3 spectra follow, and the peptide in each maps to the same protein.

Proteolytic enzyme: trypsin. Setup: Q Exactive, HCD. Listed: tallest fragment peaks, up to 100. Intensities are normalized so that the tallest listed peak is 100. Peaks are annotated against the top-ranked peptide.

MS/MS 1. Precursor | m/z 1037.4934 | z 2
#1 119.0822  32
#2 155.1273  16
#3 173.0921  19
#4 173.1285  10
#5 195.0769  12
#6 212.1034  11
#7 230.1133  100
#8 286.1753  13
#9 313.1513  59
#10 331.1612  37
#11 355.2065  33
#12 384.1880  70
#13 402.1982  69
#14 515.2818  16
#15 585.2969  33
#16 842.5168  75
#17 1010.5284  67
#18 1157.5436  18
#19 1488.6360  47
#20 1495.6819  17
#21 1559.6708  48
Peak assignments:
y1 +K[+8.0142]	155.1273
y3 +AE	355.2065
y5 +TE	585.2969
y9	1010.5284
b2 +TQ	230.1133
b3 +T	331.1612
b4 +A	402.1982
b5 +I	515.2818
b2-H2O	212.1034
b3-H2O	313.1513
b4-H2O	384.1880
int TA	173.0921
int TAI	286.1753
Likeliest peptide: TQTAIASEDM[+15.9949]PNTLTEAEK[+8.0142]
Match confidence: 99%

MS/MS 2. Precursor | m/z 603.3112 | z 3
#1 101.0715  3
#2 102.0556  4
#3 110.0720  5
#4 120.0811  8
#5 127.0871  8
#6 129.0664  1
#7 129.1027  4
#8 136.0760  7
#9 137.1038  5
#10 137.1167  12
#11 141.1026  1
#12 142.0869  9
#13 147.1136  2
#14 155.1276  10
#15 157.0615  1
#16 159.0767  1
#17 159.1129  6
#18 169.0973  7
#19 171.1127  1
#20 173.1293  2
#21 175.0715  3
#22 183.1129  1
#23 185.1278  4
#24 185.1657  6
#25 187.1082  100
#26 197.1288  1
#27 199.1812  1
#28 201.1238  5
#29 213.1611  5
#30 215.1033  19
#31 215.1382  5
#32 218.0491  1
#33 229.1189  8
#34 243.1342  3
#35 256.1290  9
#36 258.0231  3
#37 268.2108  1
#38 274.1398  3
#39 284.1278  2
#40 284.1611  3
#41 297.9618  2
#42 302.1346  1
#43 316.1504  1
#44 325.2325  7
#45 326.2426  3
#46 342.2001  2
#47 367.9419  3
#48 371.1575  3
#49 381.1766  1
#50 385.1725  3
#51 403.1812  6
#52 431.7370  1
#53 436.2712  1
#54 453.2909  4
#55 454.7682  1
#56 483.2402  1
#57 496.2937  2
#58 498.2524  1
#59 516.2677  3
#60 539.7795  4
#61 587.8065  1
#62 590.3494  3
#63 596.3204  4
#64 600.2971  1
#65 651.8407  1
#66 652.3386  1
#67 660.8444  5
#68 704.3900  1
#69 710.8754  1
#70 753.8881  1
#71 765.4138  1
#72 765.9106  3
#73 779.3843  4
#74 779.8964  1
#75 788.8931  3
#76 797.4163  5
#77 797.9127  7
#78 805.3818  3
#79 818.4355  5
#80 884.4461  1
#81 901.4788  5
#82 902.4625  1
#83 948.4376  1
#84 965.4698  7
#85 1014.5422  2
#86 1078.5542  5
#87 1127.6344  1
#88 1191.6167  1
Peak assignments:
y1 +K[+8.0142]	155.1276
y2 +I	268.2108
y3 +G	325.2325
y4 +Q	453.2909
y5 +H	590.3494
y6 +N	704.3900
y7 +N	818.4355
y8 +M[+15.9949]	965.4698
y8 2+	483.2402
y9 +L	1078.5542
y9 2+	539.7795
y10 2+ +L	596.3204
y11 2+ +E	660.8444
y13 2+ +SV	753.8881
y14 2+ +S	797.4163
b2 +DV	215.1033
b3 +S	302.1346
y1-H2O	137.1167
y8-NH3	948.4376
y10-CH4SO	1127.6344
y10-NH3 2+	587.8065
y11-H2O 2+	651.8407
y11-NH3 2+	652.3386
y14-CH4SO 2+	765.4138
y14-NH3 2+	788.8931
b3-H2O	284.1278
b4-H2O	371.1575
a2	187.1082
a3	274.1398
int SS-H2O	157.0615
int GI	171.1127
int SS	175.0715
int VE-CO	201.1238
int EL-CO	215.1382
int VE	229.1189
int EL	243.1342
int SVE	316.1504
int VEL	342.2001
int SSVE	403.1812
Imm-Q	101.0715
Imm-E	102.0556
Imm-H	110.0720
y14 2+ isotope	797.9127
Likeliest peptide: DVSSVELLM[+15.9949]NNHQGIK[+8.0142]
Match confidence: 99%

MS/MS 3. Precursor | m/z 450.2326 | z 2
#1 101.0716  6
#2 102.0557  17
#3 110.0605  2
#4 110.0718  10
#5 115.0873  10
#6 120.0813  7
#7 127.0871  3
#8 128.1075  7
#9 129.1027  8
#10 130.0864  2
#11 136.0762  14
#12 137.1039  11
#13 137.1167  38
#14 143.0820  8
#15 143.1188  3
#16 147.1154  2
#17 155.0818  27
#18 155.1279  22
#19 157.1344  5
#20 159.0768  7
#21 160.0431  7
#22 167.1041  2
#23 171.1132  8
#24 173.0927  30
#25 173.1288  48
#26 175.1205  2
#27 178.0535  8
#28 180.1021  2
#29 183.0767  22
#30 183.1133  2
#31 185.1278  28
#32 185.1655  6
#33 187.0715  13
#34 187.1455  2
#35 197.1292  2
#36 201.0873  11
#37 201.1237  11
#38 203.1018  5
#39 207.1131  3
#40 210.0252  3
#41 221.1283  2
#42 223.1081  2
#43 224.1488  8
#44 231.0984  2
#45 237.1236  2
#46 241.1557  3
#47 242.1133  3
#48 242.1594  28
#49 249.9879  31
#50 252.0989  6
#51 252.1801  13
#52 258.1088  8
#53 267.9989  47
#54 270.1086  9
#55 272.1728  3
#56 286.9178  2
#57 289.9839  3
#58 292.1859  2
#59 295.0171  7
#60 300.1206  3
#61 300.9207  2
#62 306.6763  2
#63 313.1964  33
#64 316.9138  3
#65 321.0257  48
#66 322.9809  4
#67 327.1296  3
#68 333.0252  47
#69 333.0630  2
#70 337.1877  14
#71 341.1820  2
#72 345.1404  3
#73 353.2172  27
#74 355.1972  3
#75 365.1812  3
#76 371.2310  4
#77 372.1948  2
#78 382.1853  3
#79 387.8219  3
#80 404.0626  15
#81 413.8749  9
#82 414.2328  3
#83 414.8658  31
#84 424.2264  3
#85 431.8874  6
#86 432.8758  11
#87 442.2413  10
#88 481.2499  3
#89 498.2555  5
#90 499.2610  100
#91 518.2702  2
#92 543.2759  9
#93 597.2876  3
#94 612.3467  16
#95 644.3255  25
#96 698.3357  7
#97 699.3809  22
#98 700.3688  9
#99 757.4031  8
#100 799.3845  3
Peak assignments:
y1 +K[+8.0142]	155.1279
y2 +S	242.1594
y3 +A	313.1964
y4 +E	442.2413
y5 +G	499.2610
y6 +L	612.3467
y6 2+	306.6763
y7 +S	699.3809
b2 +EA	201.0873
y1-H2O	137.1167
y2-H2O	224.1488
y4-H2O	424.2264
y5-H2O	481.2499
b2-H2O	183.0767
b3-H2O	270.1086
a1	102.0557
a2	173.0927
int GEA	258.1088
int GEAS	345.1404
Likeliest peptide: EASLGEASK[+8.0142]
Match confidence: 99%

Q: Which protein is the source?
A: Spectrin beta chain, non-erythrocytic 1 (SPTBN1, Q01082, Homo sapiens).